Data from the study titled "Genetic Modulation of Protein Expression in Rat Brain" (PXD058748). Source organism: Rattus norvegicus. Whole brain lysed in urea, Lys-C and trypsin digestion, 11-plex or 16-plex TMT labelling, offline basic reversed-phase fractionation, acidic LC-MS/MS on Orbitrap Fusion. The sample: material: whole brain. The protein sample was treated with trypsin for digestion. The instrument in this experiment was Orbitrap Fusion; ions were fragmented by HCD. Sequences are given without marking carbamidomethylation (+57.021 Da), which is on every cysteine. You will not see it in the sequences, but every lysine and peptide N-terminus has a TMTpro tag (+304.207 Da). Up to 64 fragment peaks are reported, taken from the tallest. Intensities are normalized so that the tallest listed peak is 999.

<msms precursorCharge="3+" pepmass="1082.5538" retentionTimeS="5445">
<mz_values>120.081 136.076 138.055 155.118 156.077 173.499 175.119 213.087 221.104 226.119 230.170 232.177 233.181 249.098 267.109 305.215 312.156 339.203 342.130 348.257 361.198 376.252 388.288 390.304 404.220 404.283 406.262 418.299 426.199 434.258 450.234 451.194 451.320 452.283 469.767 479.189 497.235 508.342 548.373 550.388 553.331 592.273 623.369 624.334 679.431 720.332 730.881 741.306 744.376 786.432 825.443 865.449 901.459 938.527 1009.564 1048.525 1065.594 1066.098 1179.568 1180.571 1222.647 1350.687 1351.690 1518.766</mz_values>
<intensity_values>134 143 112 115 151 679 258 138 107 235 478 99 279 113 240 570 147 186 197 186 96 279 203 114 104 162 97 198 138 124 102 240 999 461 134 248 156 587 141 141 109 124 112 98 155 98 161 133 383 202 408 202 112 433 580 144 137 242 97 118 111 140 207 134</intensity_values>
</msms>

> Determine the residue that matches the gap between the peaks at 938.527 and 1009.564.
Observed difference: 71.037. Matching residue: alanine (A). Residue mass: 71.037.

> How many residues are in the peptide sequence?
23 amino acid residues.

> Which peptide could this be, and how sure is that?
FTGTNIAPDEHIQPQLMFDYDGK
Estimated confidence: 99%
Other possibilities: none close

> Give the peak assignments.
120.081: immonium F; 136.076: immonium Y; 305.215: tag ion; 339.203: int. IQP; 342.130: int. PDE; 451.320: y1; 452.283: b1; 479.189: int. PDEH; 508.342: y2; 553.331: b2; 592.273: int. PDEHI; 623.369: y3; 720.332: int. PDEHIQ; 744.376: b11^2+; 786.432: y4; 825.443: b5; 901.459: y5; 938.527: b6; 1009.564: b7; 1048.525: y6; 1179.568: y7; 1180.571: y7 isotope; 1350.687: b10; 1351.690: b10 isotope

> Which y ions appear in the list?
y1, y2, y3, y4, y5, y6 and y7.

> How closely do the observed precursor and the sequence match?
Against the calculated m/z of 1082.5526, the error is +1.1 ppm.